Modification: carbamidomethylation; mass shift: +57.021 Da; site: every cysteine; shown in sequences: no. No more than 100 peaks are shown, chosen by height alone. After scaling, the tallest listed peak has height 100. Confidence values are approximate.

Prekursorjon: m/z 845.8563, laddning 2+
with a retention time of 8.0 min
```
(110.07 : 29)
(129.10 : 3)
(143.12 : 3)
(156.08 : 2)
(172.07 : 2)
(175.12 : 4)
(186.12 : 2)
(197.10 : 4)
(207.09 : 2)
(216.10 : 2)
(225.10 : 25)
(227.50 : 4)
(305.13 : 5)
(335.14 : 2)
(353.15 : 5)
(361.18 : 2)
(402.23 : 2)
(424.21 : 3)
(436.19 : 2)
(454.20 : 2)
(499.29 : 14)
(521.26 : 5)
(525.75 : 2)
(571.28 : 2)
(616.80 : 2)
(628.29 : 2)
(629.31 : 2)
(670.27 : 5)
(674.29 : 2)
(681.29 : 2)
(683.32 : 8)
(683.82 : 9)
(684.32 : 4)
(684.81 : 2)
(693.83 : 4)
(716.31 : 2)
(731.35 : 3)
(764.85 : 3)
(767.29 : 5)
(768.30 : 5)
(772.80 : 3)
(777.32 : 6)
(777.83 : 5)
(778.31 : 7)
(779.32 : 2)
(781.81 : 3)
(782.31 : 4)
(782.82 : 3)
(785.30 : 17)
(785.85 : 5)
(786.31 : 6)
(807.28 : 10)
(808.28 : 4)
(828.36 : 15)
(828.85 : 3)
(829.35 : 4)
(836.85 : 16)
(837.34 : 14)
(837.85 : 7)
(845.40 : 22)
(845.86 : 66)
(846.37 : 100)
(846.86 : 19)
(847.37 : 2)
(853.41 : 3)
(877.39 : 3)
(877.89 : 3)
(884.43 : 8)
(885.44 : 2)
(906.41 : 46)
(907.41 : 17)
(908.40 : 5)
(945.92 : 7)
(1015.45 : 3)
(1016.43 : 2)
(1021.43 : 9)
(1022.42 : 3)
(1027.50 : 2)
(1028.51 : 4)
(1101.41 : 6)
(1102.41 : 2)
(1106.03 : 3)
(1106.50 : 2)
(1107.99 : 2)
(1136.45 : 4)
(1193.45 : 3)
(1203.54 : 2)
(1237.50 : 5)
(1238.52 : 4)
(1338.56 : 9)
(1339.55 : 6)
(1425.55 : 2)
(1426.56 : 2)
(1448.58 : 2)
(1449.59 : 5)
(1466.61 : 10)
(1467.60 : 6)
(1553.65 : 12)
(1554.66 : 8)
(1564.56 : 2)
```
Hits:
#1 HSQTTDDPQCPPGTK + a sodium ion in place of a proton (+21.982 Da) (site open), fairly confident, 90%
Protein's organism: Bos taurus
Peak annotations: [(110.07, "imm. H"), (225.10, "b2"), (836.85, "prec-H2O++"), (499.29, "y5"), (1553.65, "y14"), (807.28, "b7"), (1466.61, "y13"), (1021.43, "y9"), (1338.56, "y12"), (884.43, "y8"), (1554.66, "y14 M+1"), (777.32, "y14++"), (1339.55, "y12 M+1"), (1467.60, "y13 M+1"), (670.27, "b6"), (1237.50, "y11"), (1449.59, "y13-NH3"), (777.83, "y14++ M+1"), (353.15, "b3"), (808.28, "b7 M+1"), (197.10, "a2"), (1136.45, "y10"), (1238.52, "y11 M+1"), (1022.42, "y9 M+1"), (129.10, "y1-H2O"), (772.80, "b14++"), (335.14, "b3-H2O"), (402.23, "y4"), (436.19, "b4-H2O"), (207.09, "b2-H2O"), (216.10, "int. SQ"), (454.20, "b4"), (1425.55, "b13-H2O"), (885.44, "y8 M+1"), (1448.58, "y13-H2O")]

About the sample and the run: Derived from Bos taurus. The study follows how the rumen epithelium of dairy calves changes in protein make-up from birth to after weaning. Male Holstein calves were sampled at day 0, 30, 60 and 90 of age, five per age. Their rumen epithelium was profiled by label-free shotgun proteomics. Recorded for this sample: strain: Holstein; material: rumen epithelium. Digestion protease: trypsin. The instrument was Q Exactive HF, and the fragmentation method was HCD.